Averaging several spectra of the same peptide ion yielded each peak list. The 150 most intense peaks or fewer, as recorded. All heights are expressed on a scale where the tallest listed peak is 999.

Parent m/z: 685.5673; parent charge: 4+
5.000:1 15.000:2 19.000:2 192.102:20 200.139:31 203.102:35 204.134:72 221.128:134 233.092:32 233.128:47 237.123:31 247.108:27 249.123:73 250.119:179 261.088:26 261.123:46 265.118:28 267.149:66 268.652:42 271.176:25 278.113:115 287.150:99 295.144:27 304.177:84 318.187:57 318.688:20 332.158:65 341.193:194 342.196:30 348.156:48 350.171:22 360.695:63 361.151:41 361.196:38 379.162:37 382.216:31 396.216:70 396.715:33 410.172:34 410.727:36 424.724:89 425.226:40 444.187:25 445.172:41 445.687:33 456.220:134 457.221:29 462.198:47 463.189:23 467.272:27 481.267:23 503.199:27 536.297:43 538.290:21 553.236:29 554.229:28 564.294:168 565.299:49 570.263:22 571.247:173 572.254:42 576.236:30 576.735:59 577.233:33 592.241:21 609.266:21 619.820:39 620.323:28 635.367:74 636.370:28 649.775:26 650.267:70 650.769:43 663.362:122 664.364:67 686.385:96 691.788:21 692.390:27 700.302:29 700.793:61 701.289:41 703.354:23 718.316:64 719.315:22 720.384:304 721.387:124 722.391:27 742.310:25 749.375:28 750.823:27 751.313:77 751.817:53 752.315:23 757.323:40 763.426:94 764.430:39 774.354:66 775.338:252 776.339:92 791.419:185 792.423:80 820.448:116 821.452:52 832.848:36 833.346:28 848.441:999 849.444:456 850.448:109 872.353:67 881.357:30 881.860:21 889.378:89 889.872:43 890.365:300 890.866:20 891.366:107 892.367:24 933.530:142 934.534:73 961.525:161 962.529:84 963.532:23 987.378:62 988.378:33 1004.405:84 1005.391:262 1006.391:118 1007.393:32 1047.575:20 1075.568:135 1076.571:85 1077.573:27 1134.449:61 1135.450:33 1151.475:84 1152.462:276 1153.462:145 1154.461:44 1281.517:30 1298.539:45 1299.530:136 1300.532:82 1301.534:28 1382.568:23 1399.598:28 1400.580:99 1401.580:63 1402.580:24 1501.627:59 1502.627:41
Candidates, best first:
* FRPYVGAGINYTTFFDN(deam)GFN(deam)DHGK | 99%
PTMs: deamidation on N17 and deamidation on N20
Source protein: Outer membrane protein W (ompW, P0A915)
Fragment assignments: b8 848.441, b8+i 849.444, b6 720.384, y8 890.365, y10 1152.462, y9 1005.391, y7 775.338, y3 341.193, b7 791.419, int. NY-CO 250.119, y5 571.247, b4 564.294, b9 961.525, y10+i 1153.462, a9 933.530, y11 1299.530, b10 1075.568, y4 456.220, int. TF-CO 221.128, b6+i 721.387, b5 663.362, y9+i 1006.391, a8 820.448, int. NY 278.113, b8+2i 850.448, y8+i 891.366, b2-NH3 287.150, y12 1400.580, a7 763.426, y7+i 776.339, b8(2+) 424.724, b10+i 1076.571, b2 304.177, b9+i 962.529, y11+i 1300.532, b7+i 792.423, y13(2+) 751.313, a5 635.367, int. TF 249.123, a9+i 934.534, y2 204.134, b7(2+) 396.216, y11(2+) 650.267, y8-H2O 872.353, b5+i 664.364, int. FF-CO 267.149, int. TTF-H2O 332.158, y6 718.316, y12+i 1401.580, b6(2+) 360.695, y9-H2O 987.378, y12(2+) 700.793, y10-H2O 1134.449, y13 1501.627, y10(2+) 576.735, y13(2+)+i 751.817, a8+i 821.452, b4+i 565.299, int. PY-CO 233.128, int. PY 261.123, y10+2i 1154.461, y11(2+)+i 650.769, a4 536.297, y5+i 572.254, y12(2+)+i 701.289, int. NYT-H2O 361.151, y13+i 1502.627, b8(2+)+i 425.226, y7-H2O 757.323, b11(2+) 619.820, a7+i 764.430, b6(2+)+i 361.196, int. NYT 379.162, y14(2+) 832.848, int. TT 203.102, int. FFD 410.172, y8(2+) 445.687, y10-H2O+i 1135.450, y9-H2O+i 988.378, b7(2+)+i 396.715, y10(2+)+i 577.233, y9+2i 1007.393, int. YT-CO 237.123, y3+i 342.196, y11-H2O 1281.517, y15-NH3(2+) 881.357, y4+i 457.221, y5-H2O 553.236, y6-H2O 700.302, y14(2+)+i 833.346, b11(2+)+i 620.323, int. YT 265.118, y11+2i 1301.534, a5+i 636.370, b10+2i 1077.573, int. FF 295.144, y9(2+) 503.199, b6+2i 722.391, a6 692.390, int. YT-H2O 247.108, y13-H2O(2+) 742.310, y8+2i 892.367, y12+2i 1402.580, b6-NH3 703.354, b9+2i 963.532, y12-H2O 1382.568, b9(2+) 481.267, y13(2+)+2i 752.315, int. TTF 350.171, y6+i 719.315, y12-H2O(2+) 691.788, y15-NH3(2+)+i 881.860, b10(2+) 538.290, a10 1047.575

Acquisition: The sample comes from Escherichia coli. The method of fragmentation was HCD.